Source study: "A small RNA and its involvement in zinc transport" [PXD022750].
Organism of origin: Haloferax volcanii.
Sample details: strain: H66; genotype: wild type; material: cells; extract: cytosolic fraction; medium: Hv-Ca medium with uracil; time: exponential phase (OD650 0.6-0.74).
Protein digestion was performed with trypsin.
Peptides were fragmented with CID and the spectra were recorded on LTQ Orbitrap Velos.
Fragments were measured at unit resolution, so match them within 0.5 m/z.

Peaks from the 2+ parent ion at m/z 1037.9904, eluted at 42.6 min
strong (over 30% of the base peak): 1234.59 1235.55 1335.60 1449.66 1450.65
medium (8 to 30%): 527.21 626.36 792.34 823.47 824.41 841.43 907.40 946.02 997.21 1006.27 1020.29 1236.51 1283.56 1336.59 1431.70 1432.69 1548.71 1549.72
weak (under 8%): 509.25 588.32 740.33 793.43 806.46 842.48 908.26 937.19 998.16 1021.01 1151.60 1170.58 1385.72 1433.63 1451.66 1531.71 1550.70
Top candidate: ALGADVVNTPTEDGM[Oxidation]GGAIDR (probable, 90%)
Modified residues: oxidation on M15
Calculated mass: 2073.9637 Da
Precursor mass error: +1.2 ppm
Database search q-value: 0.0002
Order taken from the database: A1-L2, G3-V6, P10-E12, G14-M15, G16-R21
Ion assignments:
1234.59 → y12
1449.66 → y14
1235.55 → y12 isotope
1335.60 → y13
1450.65 → y14 isotope
1548.71 → y15
792.34 → y8
1549.72 → y15 isotope
824.41 → b9-NH3
841.43 → b9
1431.70 → y14-H2O
1336.59 → y13 isotope
823.47 → b9-H2O
626.36 → b7
907.40 → y9
1432.69 → y14-H2O isotope
1283.56 → b13
527.21 → b6
946.02 → y19^2
588.32 → y6
1531.71 → y15-NH3
908.26 → y9 isotope
740.33 → b8
1151.60 → b12-NH3
793.43 → y8 isotope
509.25 → b6-H2O
842.48 → b9 isotope